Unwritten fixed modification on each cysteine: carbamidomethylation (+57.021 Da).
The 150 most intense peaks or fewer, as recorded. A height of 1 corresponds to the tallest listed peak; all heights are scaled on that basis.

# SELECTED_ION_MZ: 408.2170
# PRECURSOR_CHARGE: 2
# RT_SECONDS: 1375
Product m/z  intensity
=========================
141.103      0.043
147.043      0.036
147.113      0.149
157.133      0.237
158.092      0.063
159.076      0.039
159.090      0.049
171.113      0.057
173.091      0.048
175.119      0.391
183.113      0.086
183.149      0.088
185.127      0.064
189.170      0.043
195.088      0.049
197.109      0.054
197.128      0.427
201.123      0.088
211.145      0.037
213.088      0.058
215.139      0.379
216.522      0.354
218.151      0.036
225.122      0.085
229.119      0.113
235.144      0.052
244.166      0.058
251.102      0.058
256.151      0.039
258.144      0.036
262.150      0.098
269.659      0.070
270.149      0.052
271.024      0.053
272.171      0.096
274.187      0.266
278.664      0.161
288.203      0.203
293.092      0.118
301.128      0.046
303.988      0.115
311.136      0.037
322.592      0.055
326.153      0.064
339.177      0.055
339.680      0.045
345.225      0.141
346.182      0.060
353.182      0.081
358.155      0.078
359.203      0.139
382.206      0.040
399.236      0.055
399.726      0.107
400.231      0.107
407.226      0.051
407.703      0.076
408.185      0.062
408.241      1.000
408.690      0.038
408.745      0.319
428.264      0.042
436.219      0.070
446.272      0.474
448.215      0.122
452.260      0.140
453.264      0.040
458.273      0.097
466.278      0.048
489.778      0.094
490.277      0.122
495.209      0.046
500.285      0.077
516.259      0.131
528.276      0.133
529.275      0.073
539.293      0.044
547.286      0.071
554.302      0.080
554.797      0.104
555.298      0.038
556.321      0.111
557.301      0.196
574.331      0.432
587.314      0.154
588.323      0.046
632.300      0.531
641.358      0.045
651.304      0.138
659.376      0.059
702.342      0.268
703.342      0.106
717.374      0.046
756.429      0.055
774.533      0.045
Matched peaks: 175.119 is y1+, 262.150 is y2+, 359.203 is y3+, 458.273 is y4+, 587.314 is y5+, 702.342 is y6+, 229.119 is b2+, 358.155 is b3+, 158.092 is y1-NH3+, 201.123 is a2+, 703.342 is y6+ M+1
Match: IDEVPSR
Chance of being right: 0.99
PTMs: none | Formula: C34H58N10O13 | Calculated mass: 814.4185 Da | Protein match: Coiled-coil domain-containing protein 93 (CCDC93, A0AAA9RRF6) | Protein positions: 545-551 | Species: Bos taurus

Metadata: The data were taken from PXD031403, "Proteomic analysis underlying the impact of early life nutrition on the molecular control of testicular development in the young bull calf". The sample under study is from Bos taurus. Experimental condition: material: testes parenchyma. Cleavage enzyme: trypsin. The instrument in this experiment was Q Exactive; ions were fragmented by HCD.